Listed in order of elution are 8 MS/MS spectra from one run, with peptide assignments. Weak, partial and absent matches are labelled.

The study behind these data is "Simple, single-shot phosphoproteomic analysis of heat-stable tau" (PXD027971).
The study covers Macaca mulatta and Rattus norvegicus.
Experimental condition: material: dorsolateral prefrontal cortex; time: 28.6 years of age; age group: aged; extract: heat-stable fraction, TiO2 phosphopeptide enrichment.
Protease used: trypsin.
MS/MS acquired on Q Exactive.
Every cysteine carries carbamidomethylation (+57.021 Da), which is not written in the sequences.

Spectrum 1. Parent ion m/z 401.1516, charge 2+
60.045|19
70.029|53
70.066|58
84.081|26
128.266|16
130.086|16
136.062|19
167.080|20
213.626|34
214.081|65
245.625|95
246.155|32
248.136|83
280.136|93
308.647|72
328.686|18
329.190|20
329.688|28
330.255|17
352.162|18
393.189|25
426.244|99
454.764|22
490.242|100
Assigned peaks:
y2+ +AR	246.155
y3+ +M(ox)	393.189
y4+ +P	490.242
y4++	245.625
y4-CH4SO+	426.244
y4-CH4SO++	213.626
y5-H3PO4++	280.136
y6-H3PO4++	308.647
b3-H3PO4+	214.081
a1+	60.045
precursor-H3PO4++	352.162
immonium P	70.066
Best candidate: SGS(ph)PM(ox)AR (0.90)
PTMs: phosphorylation on S3 and oxidation on M5
Error: -0.2 ppm
Backbone bonds with an ion: 3 of 6
Residues whose order the peaks leave open: S1-S3, A6-R7

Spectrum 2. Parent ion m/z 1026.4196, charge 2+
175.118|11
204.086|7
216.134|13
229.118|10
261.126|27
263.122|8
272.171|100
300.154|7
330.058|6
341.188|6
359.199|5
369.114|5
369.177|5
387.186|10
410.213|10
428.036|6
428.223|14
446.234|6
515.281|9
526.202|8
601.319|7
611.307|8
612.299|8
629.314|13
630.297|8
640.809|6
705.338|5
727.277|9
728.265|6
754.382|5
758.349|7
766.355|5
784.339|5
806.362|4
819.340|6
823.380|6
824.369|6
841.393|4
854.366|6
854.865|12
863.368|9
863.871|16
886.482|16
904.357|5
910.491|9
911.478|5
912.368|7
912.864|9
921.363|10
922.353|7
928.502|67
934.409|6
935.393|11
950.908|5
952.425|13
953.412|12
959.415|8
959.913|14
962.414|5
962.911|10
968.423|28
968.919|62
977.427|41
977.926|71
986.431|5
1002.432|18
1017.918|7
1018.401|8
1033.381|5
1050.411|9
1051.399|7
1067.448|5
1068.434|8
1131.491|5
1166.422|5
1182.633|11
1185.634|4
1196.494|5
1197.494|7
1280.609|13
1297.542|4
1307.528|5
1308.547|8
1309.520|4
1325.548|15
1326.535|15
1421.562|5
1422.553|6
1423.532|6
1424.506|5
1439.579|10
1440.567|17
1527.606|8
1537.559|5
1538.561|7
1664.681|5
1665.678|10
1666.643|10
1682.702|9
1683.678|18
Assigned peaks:
y1+ +R	175.118
y2+ +P	272.171
y4+ +SS(ph)	526.202
y6+ +SN	727.277
y8+ +GH	921.363
y9+ +E	1050.411
y12+ +EED	1423.532
y13+ +N	1537.559
y14+ +K	1665.678
y16++ +AS	912.368
b2+ +ID	229.118
b3+ +A	300.154
b4+ +S	387.186
b5+ +K	515.281
b6+ +N	629.314
b9+ +EED	1002.432
b10+ +E	1131.491
b12+ +GH	1325.548
y3-H3PO4+	341.188
y4-H3PO4+	428.223
y7-H3PO4+	766.355
y8-H3PO4+	823.380
y9-H3PO4+	952.425
y9-NH3+	1033.381
y10-H3PO4+	1067.448
y11-H3PO4+	1196.494
y13-H3PO4+	1439.579
y14-H3PO4++	784.339
y16-H3PO4++	863.368
b4-H2O+	369.177
b6-H2O+	611.307
b6-NH3+	612.299
b12-H2O+	1307.528
b12-NH3+	1308.547
b16-H3PO4+	1682.702
precursor-H3PO4++	977.427
precursor-NH3++	1017.918
y16-H3PO4++ 13C	863.871
y16++ 13C	912.864
precursor-H3PO4++ 13C	977.926
y11-H3PO4+ 13C	1197.494
y13+ 13C	1538.561
Best candidate: IDASKNEEDEGHSNSS(ph)PR (0.85); or IDASKNEEDEGHSNS(ph)SPR (0.10)
The peaks do not settle the modification site.
PTMs: phosphorylation on S16
Error: +0.8 ppm
Backbone bonds with an ion: 11 of 17
Residues whose order the peaks leave open: I1-D2, E7-D9, G11-H12, S13-N14, S15-S16

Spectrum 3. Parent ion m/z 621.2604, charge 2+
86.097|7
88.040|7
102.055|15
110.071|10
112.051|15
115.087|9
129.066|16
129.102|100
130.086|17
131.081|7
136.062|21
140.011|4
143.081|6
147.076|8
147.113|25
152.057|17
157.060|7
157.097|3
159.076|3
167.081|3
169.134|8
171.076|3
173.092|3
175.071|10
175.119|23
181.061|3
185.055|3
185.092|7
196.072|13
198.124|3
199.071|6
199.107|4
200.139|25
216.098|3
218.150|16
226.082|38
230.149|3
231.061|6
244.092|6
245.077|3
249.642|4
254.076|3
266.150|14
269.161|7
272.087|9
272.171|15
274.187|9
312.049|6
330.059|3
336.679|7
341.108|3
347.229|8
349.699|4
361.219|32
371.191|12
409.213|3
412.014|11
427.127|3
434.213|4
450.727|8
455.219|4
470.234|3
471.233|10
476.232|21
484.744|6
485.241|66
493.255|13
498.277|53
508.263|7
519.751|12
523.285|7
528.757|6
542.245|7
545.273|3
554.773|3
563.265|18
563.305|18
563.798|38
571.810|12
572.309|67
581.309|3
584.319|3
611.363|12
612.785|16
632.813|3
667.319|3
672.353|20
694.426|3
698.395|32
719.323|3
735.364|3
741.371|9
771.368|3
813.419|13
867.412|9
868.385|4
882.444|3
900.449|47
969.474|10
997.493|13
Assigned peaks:
y1+ +R	175.119
y2+ +V	274.187
y3+ +S	361.219
y4+ +H	498.277
y5+ +I	611.363
y6+ +S	698.395
y6++	349.699
y7+ +D	813.419
y8+ +S	900.449
y8++	450.727
b2+ +SS	175.071
y8-H2O+	882.444
y9-H3PO4+	969.474
y9-H3PO4++	485.241
y10-H3PO4++	528.757
b2-H2O+	157.060
b3-H3PO4+	244.092
a2+	147.076
immonium L/I	86.097
immonium D	88.040
immonium H	110.071
Best candidate: SSS(ph)SDSIHSVR (0.99)
PTMs: phosphorylation on S3
Error: -1.8 ppm
Backbone bonds with an ion: 9 of 10
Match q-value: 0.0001
Residues whose order the peaks leave open: none

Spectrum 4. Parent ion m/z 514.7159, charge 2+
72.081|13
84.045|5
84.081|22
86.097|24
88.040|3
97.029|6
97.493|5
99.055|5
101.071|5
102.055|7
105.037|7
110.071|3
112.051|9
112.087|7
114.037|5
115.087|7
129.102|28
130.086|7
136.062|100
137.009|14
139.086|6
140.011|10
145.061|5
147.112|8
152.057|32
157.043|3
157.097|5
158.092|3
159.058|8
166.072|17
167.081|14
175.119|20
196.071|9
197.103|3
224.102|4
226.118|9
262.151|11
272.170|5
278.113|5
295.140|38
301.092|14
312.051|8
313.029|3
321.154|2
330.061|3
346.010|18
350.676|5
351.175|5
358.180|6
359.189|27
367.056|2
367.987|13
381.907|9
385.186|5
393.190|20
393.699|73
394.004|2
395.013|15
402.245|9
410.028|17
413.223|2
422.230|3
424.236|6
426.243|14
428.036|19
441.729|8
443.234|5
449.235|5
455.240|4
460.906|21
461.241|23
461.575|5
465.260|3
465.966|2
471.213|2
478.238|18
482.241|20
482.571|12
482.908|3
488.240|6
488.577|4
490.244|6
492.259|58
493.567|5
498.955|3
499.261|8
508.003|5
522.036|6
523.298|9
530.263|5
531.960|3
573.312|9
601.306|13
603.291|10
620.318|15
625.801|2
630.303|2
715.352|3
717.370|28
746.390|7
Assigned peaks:
y1+ +R	175.119
y2+ +S	262.151
y3+ +M	393.190
y4+ +V	492.259
y5+ +Q	620.318
y6+ +P	717.370
y6++	359.189
b2+ +GS	145.061
y1-NH3+	158.092
y5-NH3+	603.291
y6-NH3++	350.676
y7-H3PO4++	393.699
immonium V	72.081
immonium Q-NH3	84.045
immonium Q	101.071
immonium R-NH3	112.087
Best candidate: GSS(ph)PQVMSR (0.99)
PTMs: phosphorylation on S3
Error: +1.4 ppm
Backbone bonds with an ion: 7 of 8
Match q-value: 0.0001
Residues whose order the peaks leave open: G1-S2

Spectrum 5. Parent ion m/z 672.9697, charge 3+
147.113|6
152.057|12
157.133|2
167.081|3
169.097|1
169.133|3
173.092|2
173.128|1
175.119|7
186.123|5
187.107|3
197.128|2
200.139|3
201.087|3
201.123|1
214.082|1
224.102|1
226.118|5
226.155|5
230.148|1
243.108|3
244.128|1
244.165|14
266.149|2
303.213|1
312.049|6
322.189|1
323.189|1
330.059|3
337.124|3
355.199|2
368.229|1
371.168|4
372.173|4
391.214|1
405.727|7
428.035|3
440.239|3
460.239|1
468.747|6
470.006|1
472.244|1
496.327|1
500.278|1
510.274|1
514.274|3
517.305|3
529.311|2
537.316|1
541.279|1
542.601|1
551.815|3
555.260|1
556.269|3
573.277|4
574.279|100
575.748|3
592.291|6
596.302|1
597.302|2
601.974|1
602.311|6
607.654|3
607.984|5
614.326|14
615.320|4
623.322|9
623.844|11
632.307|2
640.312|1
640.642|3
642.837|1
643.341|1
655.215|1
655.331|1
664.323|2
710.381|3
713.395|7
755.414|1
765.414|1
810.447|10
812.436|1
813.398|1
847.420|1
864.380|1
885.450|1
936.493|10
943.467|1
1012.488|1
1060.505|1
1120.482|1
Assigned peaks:
y1+ +K	147.113
y2+ +P	244.165
y4+ +QQ	500.278
y5+ +N	614.326
y6+ +V	713.395
y7+ +P	810.447
y7++	405.727
b2+ +KG	186.123
y2-H2O+	226.155
y3-NH3+	355.199
y5-NH3+	597.302
y8-H3PO4++	440.239
y9-H3PO4+	936.493
y9-H3PO4++	468.747
b2-NH3+	169.097
b4-H3PO4+	368.229
b5-H3PO4+	496.327
b9-H3PO4+	885.450
precursor-H3PO4+++	640.312
internal-NQQ	371.168
precursor-H3PO4+++ 13C	640.642
Best candidate: KGS(ph)LKNGSMGS(ph)PVNQQPK (0.85); or KGSLKNGS(ph)MGS(ph)PVNQQPK (0.15)
The peaks do not settle the modification site.
PTMs: phosphorylation on S3 and phosphorylation on S11
Error: -1.4 ppm
Backbone bonds with an ion: 7 of 17
Residues whose order the peaks leave open: K1-G2, S3-S11

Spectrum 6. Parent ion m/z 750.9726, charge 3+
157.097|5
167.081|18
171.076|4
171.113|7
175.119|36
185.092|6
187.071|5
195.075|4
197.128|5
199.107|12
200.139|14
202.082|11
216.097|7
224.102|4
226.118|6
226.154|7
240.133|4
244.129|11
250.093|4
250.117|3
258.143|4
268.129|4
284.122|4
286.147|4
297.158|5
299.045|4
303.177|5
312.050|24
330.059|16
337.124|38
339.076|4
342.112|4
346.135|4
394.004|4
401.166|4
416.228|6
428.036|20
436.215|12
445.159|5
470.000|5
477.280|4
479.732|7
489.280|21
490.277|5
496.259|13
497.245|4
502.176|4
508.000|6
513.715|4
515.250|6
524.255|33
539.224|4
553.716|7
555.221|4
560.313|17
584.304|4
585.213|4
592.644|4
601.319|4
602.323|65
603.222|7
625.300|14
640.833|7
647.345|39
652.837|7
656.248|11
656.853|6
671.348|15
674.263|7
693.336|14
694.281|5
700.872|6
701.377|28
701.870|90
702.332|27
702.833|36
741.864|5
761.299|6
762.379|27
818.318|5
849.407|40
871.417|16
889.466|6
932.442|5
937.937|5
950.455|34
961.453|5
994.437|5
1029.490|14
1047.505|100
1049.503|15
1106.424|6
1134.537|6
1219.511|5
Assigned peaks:
y1+ +R	175.119
y2+ +Q	303.177
y4+ +SV	489.280
y5+ +A	560.313
y6+ +S	647.345
y7+ +D	762.379
y8+ +S	849.407
y9+ +T	950.455
y10+ +P	1047.505
y10++	524.255
y11+ +S	1134.537
b2+ +MS(ph)	299.045
y2-NH3+	286.147
y9-H2O+	932.442
y10-H2O+	1029.490
y10-H2O++	515.250
b4-H3PO4+	445.159
b5-H3PO4+	502.176
b6-H3PO4+	603.222
b7-H3PO4+	674.263
b8-H3PO4+	761.299
b9-H3PO4+	818.318
b12-H3PO4+	1106.424
internal-ASG	216.097
internal-ASV-H2O	240.133
internal-ASV	258.143
internal-SGSN	346.135
internal-PTSD	401.166
Best candidate: MS(ph)PM(ox)GTASGSNSPTSDSASVQR (0.60); or M(ox)S(ph)PMGTASGSNSPTSDSASVQR (0.30)
The peaks do not settle the modification site.

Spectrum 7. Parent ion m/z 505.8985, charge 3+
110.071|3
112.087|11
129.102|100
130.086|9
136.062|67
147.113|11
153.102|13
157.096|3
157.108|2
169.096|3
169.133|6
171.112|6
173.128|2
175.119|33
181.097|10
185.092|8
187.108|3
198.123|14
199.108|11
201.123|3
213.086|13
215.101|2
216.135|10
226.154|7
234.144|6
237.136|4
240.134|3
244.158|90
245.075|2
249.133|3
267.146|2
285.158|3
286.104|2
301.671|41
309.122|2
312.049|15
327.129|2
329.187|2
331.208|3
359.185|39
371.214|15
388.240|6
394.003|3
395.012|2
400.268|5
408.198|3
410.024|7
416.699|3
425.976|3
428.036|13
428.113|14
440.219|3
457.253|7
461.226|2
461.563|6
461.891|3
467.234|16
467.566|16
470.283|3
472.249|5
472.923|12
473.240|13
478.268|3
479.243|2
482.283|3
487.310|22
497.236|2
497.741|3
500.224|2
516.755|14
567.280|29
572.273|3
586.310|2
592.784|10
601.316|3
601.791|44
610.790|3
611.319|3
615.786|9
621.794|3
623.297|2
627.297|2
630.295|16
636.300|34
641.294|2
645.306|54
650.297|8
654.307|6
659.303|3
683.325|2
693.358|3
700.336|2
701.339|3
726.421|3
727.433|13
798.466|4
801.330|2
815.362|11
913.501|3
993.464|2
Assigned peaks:
y1+ +R	175.119
y3+ +GR	388.240
y4+ +V	487.310
y4++	244.158
y5++ +D	301.671
y6++ +D	359.185
y7++ +D	416.699
y8++ +I	473.240
y9++ +S	516.755
y10++ +T	567.280
b2+ +KS	216.135
y1-H2O+	157.108
y3-NH3+	371.214
y4-NH3+	470.283
y6-NH3+	700.336
y7-NH3+	815.362
y11-H3PO4++	601.791
y12-H3PO4++	645.306
b2-H2O+	198.123
b2-NH3+	199.108
b3-H3PO4+	285.158
b7-H3PO4+	701.339
precursor-NH3+++	500.224
internal-VG-CO	129.102
internal-VG	157.096
internal-SI-CO	173.128
internal-DV-CO	187.108
internal-SI	201.123
internal-DV	215.101
immonium R-NH3	112.087
Best candidate: KSS(ph)TSIDDDVGRR (0.98)
PTMs: phosphorylation on S3
Error: +0.7 ppm
Backbone bonds with an ion: 10 of 12
Residues whose order the peaks leave open: K1-S2, G11-R12

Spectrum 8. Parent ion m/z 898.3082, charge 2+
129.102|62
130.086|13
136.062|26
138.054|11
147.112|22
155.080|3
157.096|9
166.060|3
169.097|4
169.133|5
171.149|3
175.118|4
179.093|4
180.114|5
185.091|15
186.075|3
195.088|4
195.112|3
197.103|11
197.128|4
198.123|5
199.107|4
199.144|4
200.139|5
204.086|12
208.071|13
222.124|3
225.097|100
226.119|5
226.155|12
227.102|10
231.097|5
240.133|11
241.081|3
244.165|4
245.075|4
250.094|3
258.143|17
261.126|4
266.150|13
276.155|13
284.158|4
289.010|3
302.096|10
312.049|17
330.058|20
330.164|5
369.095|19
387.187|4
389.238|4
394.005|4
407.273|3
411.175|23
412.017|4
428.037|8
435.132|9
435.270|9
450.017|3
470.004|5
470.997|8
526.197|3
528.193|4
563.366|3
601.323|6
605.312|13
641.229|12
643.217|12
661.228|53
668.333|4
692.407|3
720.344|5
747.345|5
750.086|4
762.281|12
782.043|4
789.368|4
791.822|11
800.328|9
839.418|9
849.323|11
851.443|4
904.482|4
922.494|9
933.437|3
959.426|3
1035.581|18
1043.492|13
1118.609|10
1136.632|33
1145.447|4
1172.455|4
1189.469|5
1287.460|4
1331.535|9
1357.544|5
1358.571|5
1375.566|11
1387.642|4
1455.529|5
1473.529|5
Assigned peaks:
y1+ +K	147.112
y2+ +E	276.155
y3+ +L	389.238
y5+ +SE	605.312
y6+ +D	720.344
b2+ +SH	225.097
b3+ +W	411.175
b4+ +D	526.197
b5+ +D	641.229
y1-H2O+	129.102
y1-NH3+	130.086
y2-H2O+	258.143
y7-H3PO4+	789.368
y11-H3PO4+	1287.460
y12-H3PO4+	1473.529
a2+	197.103
precursor-H3PO4++	849.323
internal-SEL	330.164
Best candidate: SHWDDS(ph)TS(ph)DSELEK (0.65); or SHWDDST(ph)S(ph)DSELEK (0.20); or SHWDDS(ph)T(ph)SDSELEK (0.10)
The peaks do not settle the modification site.